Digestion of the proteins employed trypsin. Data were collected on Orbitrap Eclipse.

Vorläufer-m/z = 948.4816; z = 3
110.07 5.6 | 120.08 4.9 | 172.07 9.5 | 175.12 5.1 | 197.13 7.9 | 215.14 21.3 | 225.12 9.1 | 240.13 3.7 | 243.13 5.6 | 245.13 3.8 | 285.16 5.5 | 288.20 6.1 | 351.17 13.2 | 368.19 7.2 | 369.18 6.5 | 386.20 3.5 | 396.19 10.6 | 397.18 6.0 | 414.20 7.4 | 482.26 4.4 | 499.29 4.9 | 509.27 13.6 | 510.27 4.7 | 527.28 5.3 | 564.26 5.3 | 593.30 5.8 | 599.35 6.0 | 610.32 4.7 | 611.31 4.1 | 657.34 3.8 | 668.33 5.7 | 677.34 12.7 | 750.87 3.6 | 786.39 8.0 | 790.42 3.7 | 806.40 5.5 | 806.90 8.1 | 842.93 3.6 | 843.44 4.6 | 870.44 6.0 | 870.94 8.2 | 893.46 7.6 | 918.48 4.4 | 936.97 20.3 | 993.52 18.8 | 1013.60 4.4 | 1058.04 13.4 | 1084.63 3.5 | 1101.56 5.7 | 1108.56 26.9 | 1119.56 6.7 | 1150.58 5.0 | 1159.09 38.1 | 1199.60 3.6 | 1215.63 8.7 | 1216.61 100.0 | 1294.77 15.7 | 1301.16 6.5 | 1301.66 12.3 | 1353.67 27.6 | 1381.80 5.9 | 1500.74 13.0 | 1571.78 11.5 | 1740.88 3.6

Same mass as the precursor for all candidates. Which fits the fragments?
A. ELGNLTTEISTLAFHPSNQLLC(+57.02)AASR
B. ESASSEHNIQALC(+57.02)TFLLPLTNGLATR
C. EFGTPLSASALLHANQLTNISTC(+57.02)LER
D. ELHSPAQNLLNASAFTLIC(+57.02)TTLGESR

ELGNLTTEISTLAFHPSNQLLC(+57.02)AASR, option A.

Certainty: 0.99
Fragment annotation:
- 1216.61: y11
- 1159.09: y21^2+
- 1353.67: y12
- 1108.56: y20^2+
- 215.14: a2
- 936.97: y17^2+
- 993.52: y18^2+
- 509.27: b5-H2O
- 1058.04: y19^2+
- 1500.74: y13
- 677.34: y6
- 1301.66: y24^2+ iso1
- 1571.78: y14
- 396.19: b4-H2O
- 172.07: int GN
- 225.12: b2-H2O
- 1215.63: y22^2+
- 786.39: y14^2+
- 893.46: y16^2+
- 414.20: b4
- 1119.56: y10
- 1301.16: y24^2+
- 397.18: b4-NH3
- 1101.56: y10-H2O
- 668.33: y12-H2O^2+
- 243.13: b2
- 110.07: imm(H)
- 285.16: int LGN
- 527.28: b5
- 564.26: y5
- 175.12: y1
- 1150.58: y21-NH3^2+
- 499.29: a5
- 120.08: imm(F)
- 610.32: b6-H2O
- 843.44: y15^2+ iso1
- 918.48: y8
- 790.42: y7
- 1199.60: y11-NH3
- 750.87: y13^2+
- 842.93: y15^2+
- 386.20: a4